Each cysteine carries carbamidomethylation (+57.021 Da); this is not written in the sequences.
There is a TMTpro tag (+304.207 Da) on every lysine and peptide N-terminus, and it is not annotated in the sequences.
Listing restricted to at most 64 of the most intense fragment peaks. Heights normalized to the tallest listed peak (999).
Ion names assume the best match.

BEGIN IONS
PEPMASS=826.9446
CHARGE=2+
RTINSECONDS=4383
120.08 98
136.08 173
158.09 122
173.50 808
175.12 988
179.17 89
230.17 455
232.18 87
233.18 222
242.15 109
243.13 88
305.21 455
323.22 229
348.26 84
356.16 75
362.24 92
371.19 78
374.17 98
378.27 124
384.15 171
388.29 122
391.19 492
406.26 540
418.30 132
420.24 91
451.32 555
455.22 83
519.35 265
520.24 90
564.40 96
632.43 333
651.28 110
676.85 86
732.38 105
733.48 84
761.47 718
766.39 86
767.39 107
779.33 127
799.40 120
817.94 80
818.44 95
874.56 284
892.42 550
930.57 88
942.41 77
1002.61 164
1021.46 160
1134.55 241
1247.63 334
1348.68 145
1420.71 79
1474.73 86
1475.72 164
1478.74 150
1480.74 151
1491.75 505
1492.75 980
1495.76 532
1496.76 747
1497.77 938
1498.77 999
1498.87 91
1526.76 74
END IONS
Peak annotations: y1+ = 175.12, y3+ = 391.19, y4+ = 520.24, y5+ = 651.28, y6+ = 779.33, y7+ = 892.42, y8+ = 1021.46, y9+ = 1134.55, y10+ = 1247.63, b1+ = 406.26, b2+ = 519.35, b3+ = 632.43, b4+ = 761.47, b5+ = 874.56, b6+ = 1002.61, y1-NH3+ = 158.09, y3-NH3+ = 374.17, a1+ = 378.27, a4+ = 733.48, parent-H2O++ = 817.94, parent-NH3++ = 818.44, ELQ internal = 371.19, tag ion = 305.21
Call: TLLELQMESER
Assignment confidence: near certain, 99%
Error: -1.8 ppm | Intensity explained: 39% | Backbone bonds with an ion: 9 of 10 | Species: Rattus norvegicus | Precursor neutral mass: 1651.875 Da

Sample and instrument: The material is from Rattus norvegicus. Protease used: trypsin. Fragmentation: HCD; instrument: Orbitrap Fusion.